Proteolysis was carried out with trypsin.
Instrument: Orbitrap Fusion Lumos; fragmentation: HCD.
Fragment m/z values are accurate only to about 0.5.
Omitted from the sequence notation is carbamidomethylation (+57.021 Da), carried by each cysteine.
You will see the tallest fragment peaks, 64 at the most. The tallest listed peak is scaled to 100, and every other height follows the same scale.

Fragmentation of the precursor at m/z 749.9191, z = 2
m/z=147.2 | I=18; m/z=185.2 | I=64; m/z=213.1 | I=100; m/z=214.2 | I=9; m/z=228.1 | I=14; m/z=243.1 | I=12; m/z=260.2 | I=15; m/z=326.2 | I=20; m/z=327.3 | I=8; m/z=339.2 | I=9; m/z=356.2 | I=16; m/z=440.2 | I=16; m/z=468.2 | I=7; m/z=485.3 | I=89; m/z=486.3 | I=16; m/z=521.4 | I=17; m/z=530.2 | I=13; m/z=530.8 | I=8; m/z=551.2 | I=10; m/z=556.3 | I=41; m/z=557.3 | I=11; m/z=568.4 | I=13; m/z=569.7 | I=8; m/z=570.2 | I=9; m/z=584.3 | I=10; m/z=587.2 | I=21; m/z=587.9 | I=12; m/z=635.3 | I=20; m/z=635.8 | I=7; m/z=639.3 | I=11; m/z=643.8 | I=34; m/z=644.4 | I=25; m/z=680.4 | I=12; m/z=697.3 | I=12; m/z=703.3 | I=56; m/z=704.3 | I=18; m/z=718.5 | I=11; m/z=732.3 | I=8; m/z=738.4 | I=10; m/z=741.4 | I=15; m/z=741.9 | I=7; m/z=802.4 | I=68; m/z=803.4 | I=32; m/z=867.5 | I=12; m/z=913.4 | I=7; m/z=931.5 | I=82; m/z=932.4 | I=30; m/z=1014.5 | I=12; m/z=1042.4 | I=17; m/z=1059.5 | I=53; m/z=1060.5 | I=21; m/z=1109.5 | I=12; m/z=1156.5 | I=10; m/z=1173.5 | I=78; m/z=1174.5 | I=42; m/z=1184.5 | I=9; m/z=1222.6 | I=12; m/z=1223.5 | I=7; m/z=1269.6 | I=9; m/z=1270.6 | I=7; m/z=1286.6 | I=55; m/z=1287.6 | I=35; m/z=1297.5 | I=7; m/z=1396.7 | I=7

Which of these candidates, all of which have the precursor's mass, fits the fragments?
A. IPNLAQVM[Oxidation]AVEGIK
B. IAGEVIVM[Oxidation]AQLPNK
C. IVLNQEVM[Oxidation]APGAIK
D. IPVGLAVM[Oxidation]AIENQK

C, namely IVLNQEVM[Oxidation]APGAIK. Totals of matched b and y ions: 5 for A, 2 for B, 19 for C and 3 for D.

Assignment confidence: 99%
Interpreted peaks:
y1+	147.2
a2+	185.2
b2+	213.1
y2-NH3+	243.1
y2+	260.2
b3+	326.2
b4+	440.2
y5-NH3+	468.2
y5+	485.3
y5+ iso1	486.3
y10-H2O++	521.4
y10++	530.2
b5-NH3+	551.2
y6+	556.3
y6+ iso1	557.3
b5+	568.4
y11++	587.2
y12++	643.8
b6-NH3+	680.4
b6+	697.3
y7+	703.3
y7+ iso1	704.3
y8+	802.4
y8+ iso1	803.4
y9-H2O+	913.4
y9+	931.5
y9+ iso1	932.4
b9+	1014.5
y10-NH3+	1042.4
y10+	1059.5
y10+ iso1	1060.5
y11-NH3+	1156.5
y11+	1173.5
y11+ iso1	1174.5
b12-NH3+	1222.6
b12-NH3+ iso1	1223.5
y12-NH3+	1269.6
y12-NH3+ iso1	1270.6
y12+	1286.6
y12+ iso1	1287.6